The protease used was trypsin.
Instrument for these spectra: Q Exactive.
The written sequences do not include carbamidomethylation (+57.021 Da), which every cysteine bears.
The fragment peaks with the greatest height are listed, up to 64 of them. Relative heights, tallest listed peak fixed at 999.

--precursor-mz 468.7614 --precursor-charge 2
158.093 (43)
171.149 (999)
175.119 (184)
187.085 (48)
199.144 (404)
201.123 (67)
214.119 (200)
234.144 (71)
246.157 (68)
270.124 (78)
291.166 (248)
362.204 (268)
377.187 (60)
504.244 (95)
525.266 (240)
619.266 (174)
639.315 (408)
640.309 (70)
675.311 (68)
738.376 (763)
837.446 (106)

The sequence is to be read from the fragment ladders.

A neutral mass of 935.508 Da follows from the precursor at m/z 468.7614 with charge 2+.

The y series goes from the C-terminus, and its starting value is water plus a proton (19.018):
y2 234.144: +215.126 = a gap that fits K + S (order open)
y3 291.166: +57.022 = G
y4 362.204: +71.038 = A
y5 525.266: +163.062 = Y
y6 639.315: +114.049 = N
y7 738.376: +99.061 = V
y8 837.446: +99.070 = V
Whole peptide (MH+) minus the last y ion: 99.07 = V

Sequence with mass gaps: VVVNYAG[215.126 Da].

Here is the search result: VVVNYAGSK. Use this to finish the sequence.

215.126: SK, 215.127 by calculation
Total: 935.508 Da calculated, 935.508 Da from the precursor.

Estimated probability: 99%
Ions assigned: a2 (171.149), y7 (738.376), y6 (639.315), b2 (199.144), y4 (362.204), y3 (291.166), y5 (525.266), int. VN (214.119), y8 (837.446), y2 (234.144)